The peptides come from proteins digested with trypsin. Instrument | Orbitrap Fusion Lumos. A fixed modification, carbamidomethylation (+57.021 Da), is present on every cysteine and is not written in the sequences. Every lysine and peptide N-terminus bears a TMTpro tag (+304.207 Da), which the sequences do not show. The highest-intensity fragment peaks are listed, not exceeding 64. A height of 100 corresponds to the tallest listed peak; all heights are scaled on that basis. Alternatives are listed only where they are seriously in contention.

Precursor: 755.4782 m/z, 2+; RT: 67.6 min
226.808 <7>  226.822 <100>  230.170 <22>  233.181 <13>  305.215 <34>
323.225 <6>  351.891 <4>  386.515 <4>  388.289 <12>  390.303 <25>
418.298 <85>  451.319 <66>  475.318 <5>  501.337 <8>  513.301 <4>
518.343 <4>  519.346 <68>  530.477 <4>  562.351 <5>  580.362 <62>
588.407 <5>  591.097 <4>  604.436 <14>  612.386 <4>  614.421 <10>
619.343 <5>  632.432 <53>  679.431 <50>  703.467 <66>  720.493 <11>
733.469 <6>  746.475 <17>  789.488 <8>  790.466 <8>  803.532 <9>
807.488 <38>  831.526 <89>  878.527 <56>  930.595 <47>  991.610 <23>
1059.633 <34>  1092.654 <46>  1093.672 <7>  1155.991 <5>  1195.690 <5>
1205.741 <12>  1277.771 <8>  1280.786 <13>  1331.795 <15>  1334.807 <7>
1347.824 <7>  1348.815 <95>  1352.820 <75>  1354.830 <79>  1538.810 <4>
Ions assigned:
y1	451.319
y2	580.362
y3	679.431
y4	807.488
y5	878.527
y6	991.610
y7	1092.654
b1	418.298
b2	519.346
b3	632.432
b4	703.467
b5	831.526
b6	930.595
b7	1059.633
y2-H2O	562.351
y4-NH3	790.466
b2-H2O	501.337
b3-H2O	614.421
a1	390.303
a3	604.436
a5	803.532
precursor-H2O++	746.475
cleaved tag	305.215
Proposed peptides:
* LTLAQVEK (prob. 99%)
Elemental formula: C56[13C]14H122N12[15N]4O19 | Calculated mass: 1508.9423 Da | Error: -0.3 ppm | Explained intensity: 62% | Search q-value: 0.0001 | Neutral mass: 1508.942 Da